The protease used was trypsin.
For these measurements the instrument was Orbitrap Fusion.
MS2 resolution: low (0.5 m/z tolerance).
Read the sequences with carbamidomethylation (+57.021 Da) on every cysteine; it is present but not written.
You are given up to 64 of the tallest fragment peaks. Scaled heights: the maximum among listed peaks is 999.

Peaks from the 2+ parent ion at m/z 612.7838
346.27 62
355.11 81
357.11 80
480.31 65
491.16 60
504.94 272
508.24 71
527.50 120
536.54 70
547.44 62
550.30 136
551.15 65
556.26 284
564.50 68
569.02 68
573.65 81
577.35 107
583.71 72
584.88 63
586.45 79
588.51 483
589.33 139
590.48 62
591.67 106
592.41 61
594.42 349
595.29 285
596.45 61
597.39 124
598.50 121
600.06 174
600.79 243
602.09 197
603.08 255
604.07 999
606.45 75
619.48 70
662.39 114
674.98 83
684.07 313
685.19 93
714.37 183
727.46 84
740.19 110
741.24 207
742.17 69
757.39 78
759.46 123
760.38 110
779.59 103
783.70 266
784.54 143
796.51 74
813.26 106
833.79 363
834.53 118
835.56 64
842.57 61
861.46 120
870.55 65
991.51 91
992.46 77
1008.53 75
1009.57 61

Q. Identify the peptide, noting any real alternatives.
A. DTFM[Oxidation]SFFVSK
Match confidence: firm

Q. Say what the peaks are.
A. 346.27 b3-H2O | 480.31 y4 | 504.94 y8++ | 604.07 precursor-H2O++ | 714.37 y6 | 861.46 y7 | 991.51 b8 | 1008.53 y8 | 1009.57 y8 iso1